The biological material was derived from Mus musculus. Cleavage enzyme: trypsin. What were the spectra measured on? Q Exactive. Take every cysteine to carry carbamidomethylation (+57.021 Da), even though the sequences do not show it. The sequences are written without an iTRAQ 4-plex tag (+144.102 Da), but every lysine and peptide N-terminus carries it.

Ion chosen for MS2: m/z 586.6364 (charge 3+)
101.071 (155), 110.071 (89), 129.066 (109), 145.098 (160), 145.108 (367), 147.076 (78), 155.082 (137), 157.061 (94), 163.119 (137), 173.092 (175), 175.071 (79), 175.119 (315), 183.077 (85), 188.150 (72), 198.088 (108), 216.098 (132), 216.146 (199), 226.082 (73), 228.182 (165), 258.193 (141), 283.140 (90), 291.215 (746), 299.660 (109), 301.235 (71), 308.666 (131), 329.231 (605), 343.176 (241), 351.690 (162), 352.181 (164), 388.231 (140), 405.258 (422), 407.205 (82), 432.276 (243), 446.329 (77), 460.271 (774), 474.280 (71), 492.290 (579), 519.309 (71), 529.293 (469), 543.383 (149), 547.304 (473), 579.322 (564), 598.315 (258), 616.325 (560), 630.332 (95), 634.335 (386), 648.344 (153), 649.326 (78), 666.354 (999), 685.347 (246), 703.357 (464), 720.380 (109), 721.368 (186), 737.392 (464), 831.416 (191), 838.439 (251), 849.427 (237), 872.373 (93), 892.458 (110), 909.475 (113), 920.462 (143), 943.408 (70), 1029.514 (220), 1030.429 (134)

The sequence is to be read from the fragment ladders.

For the precursor at m/z 586.6364 in charge state 3+, the neutral mass is 1756.887 Da.

The y-ion series, read from the C-terminus, with a start of 19.018 (water plus a proton):
y1 291.215: +272.197 = K(+144.10)
y2 405.258: +114.043 = N
y3 492.290: +87.032 = S
y4 579.322: +87.032 = S
y5 666.354: +87.032 = S
y6 737.392: +71.038 = A
y7 838.439: +101.047 = T
y8 909.475: +71.036 = A
The gap from the last y ion to the whole peptide (MH+) is 848.42, which corresponds to unidentified residues

b ladder, read from the N-terminal end, beginning with a proton (1.007):
b1 216.146: +215.139 = A with the terminal +144.10
b2 329.231: +113.085 = L/I
b3 460.271: +131.040 = M
b4 547.304: +87.033 = S
b5 634.335: +87.031 = S
b6 721.368: +87.033 = S
b7 849.427: +128.059 = Q
b8 920.462: +71.035 = A

Result: ALMSSSQATASSSNK, 1756.887 Da (calculated). Note that the steps do not separate L from I.

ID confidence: firm, 99%
Assignments: {"101.071": "imm(Q)", "145.098": "int(AT-CO)", "145.108": "tag ion", "147.076": "int(SS-CO)", "155.082": "int(AT-H2O)", "157.061": "int(SS-H2O)", "173.092": "int(AT)", "175.071": "int(SS)", "188.150": "a1", "198.088": "int(SQ-H2O)", "216.098": "int(SQ)", "216.146": "b1", "291.215": "y1", "301.235": "a2", "329.231": "b2", "388.231": "y2-NH3", "405.258": "y2", "432.276": "a3", "460.271": "b3", "474.280": "y3-H2O", "492.290": "y3", "519.309": "a4", "529.293": "b4-H2O", "547.304": "b4", "579.322": "y4", "616.325": "b5-H2O", "634.335": "b5", "648.344": "y5-H2O", "649.326": "y5-NH3", "666.354": "y5", "703.357": "b6-H2O", "721.368": "b6", "737.392": "y6", "831.416": "b7-H2O", "838.439": "y7", "849.427": "b7", "892.458": "y8-NH3", "909.475": "y8", "920.462": "b8"}